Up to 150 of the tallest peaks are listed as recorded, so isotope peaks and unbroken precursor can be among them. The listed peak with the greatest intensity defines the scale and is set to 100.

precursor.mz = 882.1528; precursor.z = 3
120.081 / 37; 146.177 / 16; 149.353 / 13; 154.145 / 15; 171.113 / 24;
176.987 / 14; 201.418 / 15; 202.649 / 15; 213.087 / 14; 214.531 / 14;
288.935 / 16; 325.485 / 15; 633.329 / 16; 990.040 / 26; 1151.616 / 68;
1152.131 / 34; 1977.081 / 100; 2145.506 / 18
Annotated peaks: 171.113: b2, 213.087: PD internal, 633.329: y7, 1151.616: y24 2+, 1977.081: y21
Best hit: VAATPDLPNVGTAVVHALSVVASAAASR
Match confidence: toss-up

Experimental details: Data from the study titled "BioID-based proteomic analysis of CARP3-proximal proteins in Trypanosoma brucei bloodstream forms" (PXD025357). Source organism: Trypanosoma brucei. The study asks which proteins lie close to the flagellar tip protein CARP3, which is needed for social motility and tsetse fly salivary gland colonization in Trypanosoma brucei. Recorded for this sample: material: cells; time: bloodstream form. The protease here was trypsin. Acquisition instrument: Q Exactive. Where isotope peaks gave a fragment's charge, it was converted to its singly charged m/z.